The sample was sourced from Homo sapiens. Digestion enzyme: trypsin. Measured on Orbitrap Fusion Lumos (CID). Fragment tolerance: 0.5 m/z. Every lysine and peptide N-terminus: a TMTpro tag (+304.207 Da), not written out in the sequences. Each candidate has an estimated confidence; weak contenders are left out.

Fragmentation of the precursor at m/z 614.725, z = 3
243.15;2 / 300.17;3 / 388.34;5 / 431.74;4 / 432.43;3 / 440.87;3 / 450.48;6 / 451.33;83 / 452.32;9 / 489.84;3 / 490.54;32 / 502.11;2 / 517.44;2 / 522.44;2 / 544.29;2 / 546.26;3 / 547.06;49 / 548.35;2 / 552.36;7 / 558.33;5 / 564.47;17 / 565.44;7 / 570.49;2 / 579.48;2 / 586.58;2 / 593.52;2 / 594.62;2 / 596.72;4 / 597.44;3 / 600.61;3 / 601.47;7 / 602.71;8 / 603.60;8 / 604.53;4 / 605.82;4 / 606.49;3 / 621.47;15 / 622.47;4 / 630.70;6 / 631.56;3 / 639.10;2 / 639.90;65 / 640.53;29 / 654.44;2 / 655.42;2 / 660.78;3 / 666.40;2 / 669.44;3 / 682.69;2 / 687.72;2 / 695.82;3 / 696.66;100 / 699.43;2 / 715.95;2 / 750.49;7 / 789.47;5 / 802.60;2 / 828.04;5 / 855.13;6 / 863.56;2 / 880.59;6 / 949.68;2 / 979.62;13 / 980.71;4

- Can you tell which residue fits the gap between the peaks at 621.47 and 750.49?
  Gap: 129.02 | Match: glutamate (E) | Residue mass: 129.04

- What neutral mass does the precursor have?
  1841.153 Da, from (m/z − 1.00728) × 3.

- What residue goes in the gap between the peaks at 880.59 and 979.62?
  The separation is 99.03, consistent with valine (V) at residue mass 99.07.

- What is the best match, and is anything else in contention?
  LVLSYVLEGLK
ID confidence: confident, 99%

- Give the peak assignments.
  y1+ = 451.33 | y2+ = 564.47 | y3+ = 621.47 | y4+ = 750.49 | y5+ = 863.56 | b2+ = 517.44 | b5+ = 880.59 | b6+ = 979.62 | b6++ = 490.54 | b7++ = 547.06 | b9++ = 639.90 | b10++ = 696.66 | y1+ 13C = 452.32 | y2+ 13C = 565.44 | y3+ 13C = 622.47 | b6+ 13C = 980.71

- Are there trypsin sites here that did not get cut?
  There are none.

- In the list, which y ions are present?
  y1, y2, y3, y4 and y5.

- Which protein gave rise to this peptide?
  Erythroid differentiation-related factor 1 (EDRF1, Q3B7T1), residues 603 to 613.